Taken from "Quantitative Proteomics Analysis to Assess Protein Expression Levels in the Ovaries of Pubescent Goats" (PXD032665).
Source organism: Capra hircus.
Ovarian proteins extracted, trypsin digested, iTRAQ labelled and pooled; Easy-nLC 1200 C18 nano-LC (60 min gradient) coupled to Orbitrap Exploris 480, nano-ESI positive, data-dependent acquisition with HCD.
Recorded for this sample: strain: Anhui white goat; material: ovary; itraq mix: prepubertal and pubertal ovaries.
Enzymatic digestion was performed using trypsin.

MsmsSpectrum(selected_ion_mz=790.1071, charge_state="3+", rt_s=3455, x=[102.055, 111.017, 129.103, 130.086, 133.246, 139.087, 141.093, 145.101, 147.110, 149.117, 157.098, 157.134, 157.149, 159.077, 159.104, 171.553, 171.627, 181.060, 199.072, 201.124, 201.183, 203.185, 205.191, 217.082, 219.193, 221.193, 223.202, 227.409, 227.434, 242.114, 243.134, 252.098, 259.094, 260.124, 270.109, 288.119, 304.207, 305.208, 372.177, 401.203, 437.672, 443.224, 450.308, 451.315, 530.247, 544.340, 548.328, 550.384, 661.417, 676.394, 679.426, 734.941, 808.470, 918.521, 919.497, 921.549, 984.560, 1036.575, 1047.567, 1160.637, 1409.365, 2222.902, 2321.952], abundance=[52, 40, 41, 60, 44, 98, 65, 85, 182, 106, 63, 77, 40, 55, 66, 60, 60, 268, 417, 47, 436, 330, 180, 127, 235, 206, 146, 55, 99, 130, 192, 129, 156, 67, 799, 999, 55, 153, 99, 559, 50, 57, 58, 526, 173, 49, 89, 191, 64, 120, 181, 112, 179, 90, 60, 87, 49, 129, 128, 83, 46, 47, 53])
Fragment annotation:
m/z 451.315: y_1 +K[iTRAQ8plex]
m/z 550.384: y_2 +V
m/z 679.426: y_3 +E
m/z 808.470: y_4 +E
m/z 921.549: y_5 +L
m/z 1036.575: y_6 +D
m/z 734.941: y_7++ +K[iTRAQ8plex]
m/z 984.560: y_11++
m/z 217.082: b_2 +[Acetyl]-SS
m/z 288.119: b_3 +A
m/z 401.203: b_4 +L
m/z 530.247: b_5 +E
m/z 661.417: y_3-H2O
m/z 199.072: b_2-H2O
m/z 270.109: b_3-H2O
m/z 102.055: a_1
m/z 260.124: a_3
m/z 159.077: internal SA
m/z 243.134: internal LE
m/z 259.094: internal EE
m/z 372.177: internal LEE
m/z 676.394: internal QK[iTRAQ8plex]D
Peptide: [Acetyl]-SSALEELQK[iTRAQ8plex]DLEEVK[iTRAQ8plex], probability 0.99
Formula: C89[13C]14H174N24[15N]2O36
Calculated monoisotopic mass: 2367.2994 Da
Bonds covered: 11 of 14
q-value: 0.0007
Taxon: Capra hircus
Measured neutral mass: 2367.299 Da